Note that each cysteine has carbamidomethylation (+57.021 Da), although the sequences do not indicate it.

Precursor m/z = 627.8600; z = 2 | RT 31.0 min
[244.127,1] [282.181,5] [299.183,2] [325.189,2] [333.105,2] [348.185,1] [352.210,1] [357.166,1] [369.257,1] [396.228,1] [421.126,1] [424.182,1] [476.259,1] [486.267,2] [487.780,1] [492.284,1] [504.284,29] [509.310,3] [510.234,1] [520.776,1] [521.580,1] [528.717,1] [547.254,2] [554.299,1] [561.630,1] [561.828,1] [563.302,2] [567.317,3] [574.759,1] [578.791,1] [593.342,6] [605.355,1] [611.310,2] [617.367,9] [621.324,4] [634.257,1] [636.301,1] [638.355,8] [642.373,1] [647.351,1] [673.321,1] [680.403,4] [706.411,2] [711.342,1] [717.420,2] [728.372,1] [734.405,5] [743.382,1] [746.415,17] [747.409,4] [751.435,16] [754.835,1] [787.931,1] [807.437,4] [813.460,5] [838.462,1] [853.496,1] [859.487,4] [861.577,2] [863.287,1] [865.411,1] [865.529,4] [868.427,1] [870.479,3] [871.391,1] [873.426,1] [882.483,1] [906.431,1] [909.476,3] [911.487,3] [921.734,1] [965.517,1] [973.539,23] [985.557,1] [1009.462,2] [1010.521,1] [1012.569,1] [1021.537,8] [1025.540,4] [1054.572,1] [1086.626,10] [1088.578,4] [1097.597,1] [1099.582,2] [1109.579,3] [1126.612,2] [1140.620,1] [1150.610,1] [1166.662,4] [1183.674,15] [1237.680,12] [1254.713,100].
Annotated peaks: 504.284 y(4), 617.367 y(5) +I, 746.415 y(6) +E, 859.487 y(7) +L, 973.539 y(8) +N, 1086.626 y(9) +L, 1183.674 y(10) +P, 282.181 b(3) +APL, 396.228 b(4) +N, 509.310 b(5) +L, 638.355 b(6) +E, 751.435 b(7) +I, 1166.662 y(10)-NH3, 492.284 b(5)-NH3, 621.324 b(6)-NH3, 734.405 b(7)-NH3, 1254.713 precursor, 325.189 int. PLN, 567.317 int. PLNLE, 680.403 int. PLNLEI
Candidate: APLNLEIPPYK
Confidence: 99%
Modified residues: none | Molecular formula: C60H95N13O16 | Share of listed intensity explained: 65% | Cleavages seen: 7 of 10 | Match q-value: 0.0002 | Precursor neutral mass: 1253.705 Da | Termini: one end was not made by the enzyme

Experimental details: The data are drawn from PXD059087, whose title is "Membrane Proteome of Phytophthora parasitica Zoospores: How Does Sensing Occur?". The specimen is from Phytophthora nicotianae. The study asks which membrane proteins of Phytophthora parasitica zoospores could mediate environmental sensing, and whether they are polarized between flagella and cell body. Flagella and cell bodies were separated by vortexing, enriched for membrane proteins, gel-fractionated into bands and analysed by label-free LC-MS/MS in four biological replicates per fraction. Sample details: material: zoospore flagella membrane fraction; time: zoospore stage; medium: V8 liquid medium, then 2% water agar for 7 days, zoospores released in water; extract: membrane-enriched (Mem-PER), SDS-PAGE gel band in-gel tryptic digest. Protein cleavage by trypsin. Recorded on timsTOF Pro.